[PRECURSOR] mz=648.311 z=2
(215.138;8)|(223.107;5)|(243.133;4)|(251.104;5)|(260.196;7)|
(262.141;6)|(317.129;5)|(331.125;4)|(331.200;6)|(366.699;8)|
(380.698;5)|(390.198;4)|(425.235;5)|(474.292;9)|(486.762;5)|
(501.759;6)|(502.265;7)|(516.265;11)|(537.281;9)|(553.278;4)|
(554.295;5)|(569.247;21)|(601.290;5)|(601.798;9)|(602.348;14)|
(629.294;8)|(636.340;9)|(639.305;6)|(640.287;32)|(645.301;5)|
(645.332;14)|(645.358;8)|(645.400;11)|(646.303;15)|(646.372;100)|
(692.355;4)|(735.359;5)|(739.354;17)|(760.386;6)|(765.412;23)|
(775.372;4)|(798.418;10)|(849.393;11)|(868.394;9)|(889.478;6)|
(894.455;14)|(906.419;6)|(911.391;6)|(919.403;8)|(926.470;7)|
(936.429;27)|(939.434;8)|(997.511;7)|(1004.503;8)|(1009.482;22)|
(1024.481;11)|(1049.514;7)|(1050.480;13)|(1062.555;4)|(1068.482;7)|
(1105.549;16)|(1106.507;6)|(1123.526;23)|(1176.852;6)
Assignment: ATNDEYQDVLK - 99%
PTMs: none | Monoisotopic mass: 1294.6041 Da | Share of listed intensity explained: 18% | Bond coverage: 7 of 10 | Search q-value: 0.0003 | Neutral mass: 1294.607 Da | Order not shown by the fragments: A1-T2, D8-V9, L10-K11
Peaks accounted for: 260.196 y2, 474.292 y4, 602.348 y5, 639.305 prec-H2O++, 765.412 y6, 894.455 y7, 1009.482 y8, 1106.507 y9-NH3, 1123.526 y9

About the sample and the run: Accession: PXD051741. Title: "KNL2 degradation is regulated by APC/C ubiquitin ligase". The sample material stems from Arabidopsis thaliana. Sample details: extract: IgG bead affinity purification, in-gel tryptic digest. The proteins had been digested by trypsin. Acquisition was done on maXis.